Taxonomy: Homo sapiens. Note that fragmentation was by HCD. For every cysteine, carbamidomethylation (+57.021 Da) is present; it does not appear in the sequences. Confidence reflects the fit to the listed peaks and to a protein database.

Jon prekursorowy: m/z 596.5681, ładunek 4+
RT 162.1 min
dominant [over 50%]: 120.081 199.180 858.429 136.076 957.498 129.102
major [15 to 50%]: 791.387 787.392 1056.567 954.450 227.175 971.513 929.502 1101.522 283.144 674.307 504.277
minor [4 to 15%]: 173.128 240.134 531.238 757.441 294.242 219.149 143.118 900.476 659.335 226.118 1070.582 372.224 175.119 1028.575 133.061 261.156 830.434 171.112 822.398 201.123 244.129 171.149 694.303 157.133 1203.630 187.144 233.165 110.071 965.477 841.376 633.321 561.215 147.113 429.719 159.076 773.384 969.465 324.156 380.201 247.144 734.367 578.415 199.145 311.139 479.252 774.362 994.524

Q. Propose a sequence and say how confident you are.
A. IISSDRDLLAVVFYGTEKDKN
Certainty: 98%

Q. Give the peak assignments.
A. Imm-F 120.081, y1 133.061, Imm-Y 136.076, internal AV-CO 143.118, internal GT 159.076, internal AV 171.112, internal VV-CO 171.149, internal IS-CO 173.128, internal VV 199.145, a2 199.180, internal IS 201.123, internal VF-CO 219.149, b2 227.175, y2-NH3 244.129, internal VF 247.144, y2 261.156, internal FY-CO 283.144, internal FY 311.139, internal KDK 372.224, y4 504.277, y5 633.321, y6 734.367, y7-H2O 773.384, y7-NH3 774.362, b7 787.392, y7 791.387, b8 900.476, y8 954.450, y9 1101.522

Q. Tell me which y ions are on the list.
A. y1, y2, y4, y5, y6, y7, y8 and y9.